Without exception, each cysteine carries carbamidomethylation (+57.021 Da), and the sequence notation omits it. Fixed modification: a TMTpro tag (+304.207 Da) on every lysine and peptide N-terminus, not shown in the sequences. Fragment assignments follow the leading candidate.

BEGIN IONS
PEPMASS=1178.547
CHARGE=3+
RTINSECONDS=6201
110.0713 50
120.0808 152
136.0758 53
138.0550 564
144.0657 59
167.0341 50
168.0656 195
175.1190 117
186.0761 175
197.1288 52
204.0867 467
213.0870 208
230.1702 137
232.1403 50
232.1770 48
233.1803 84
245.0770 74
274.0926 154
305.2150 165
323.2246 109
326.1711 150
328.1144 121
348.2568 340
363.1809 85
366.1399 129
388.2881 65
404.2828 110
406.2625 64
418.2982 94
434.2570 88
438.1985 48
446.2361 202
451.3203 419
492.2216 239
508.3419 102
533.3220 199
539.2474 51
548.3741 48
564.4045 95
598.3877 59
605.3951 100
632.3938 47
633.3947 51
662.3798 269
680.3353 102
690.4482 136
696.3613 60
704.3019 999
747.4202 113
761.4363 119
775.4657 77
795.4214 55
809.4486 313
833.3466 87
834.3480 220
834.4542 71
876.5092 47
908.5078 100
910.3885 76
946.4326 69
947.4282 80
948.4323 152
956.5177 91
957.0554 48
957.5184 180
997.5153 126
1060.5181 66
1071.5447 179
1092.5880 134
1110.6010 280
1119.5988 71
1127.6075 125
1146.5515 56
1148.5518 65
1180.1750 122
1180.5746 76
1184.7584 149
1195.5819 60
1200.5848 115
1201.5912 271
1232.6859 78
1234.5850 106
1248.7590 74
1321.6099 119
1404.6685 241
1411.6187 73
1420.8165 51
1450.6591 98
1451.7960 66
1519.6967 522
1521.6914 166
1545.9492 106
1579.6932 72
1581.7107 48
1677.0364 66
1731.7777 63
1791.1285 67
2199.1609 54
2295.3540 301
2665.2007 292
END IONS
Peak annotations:
y1 175.1190
y2 232.1403
y3 363.1809
y4 492.2216
y6 704.3019
y7 833.3466
y8 946.4326
y10 1146.5515
b1 406.2625
b3 662.3798
b4 809.4486
b5 956.5177
b6 1071.5447
b7 1200.5848
int(PDL) 326.1711
int(DPD) 328.1144
Imm-F 120.0808
whole tag 305.2150
y8 isotope 947.4282
Call: TQQFFDEMADPDLLEESSSLLEPN[Deamidated]EMGR, almost certain
Mods: deamidation on N24 | Formula: C145[13C]7H234N34[15N]2O56S2 | Calculated monoisotopic mass: 3532.6186 Da | Protein match: V-type proton ATPase 116 kDa subunit a 1 (Atp6v0a1, P25286) | Residues: 135-162

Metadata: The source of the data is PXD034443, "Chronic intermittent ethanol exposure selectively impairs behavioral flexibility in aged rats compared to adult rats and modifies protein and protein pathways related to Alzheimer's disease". The material is from Rattus norvegicus. Conditions of this sample: material: hippocampus; time: aged (70 weeks old at start); tmt mix: ethanol gavage and water gavage rats; fraction: 10. The protease used was trypsin. Acquisition instrument: Q Exactive HF.